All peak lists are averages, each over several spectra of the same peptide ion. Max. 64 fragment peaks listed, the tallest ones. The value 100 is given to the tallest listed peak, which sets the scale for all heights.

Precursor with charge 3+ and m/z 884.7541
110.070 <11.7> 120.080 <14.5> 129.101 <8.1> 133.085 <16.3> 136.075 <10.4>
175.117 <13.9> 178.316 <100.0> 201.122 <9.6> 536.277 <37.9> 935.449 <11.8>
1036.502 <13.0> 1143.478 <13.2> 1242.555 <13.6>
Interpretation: HEFPNFQGN(+0.98)AVINFTDANVPYTR
Estimated confidence: 45%
Competing matches: HEFPN(+0.98)FQGNAVINFTDANVPYTR (40%)
The peaks do not settle the modification site.
From protein: UDP-galactopyranose mutase (glf, P37747)
Fragment annotation for the leading candidate:
175.117,y1
536.277,y4
935.449,y8
1036.502,y9
1143.478,b10
1242.555,b11
110.070,imm(H)
120.080,imm(F)
136.075,imm(Y)

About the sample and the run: The material is from Escherichia coli. The fragments were produced by HCD.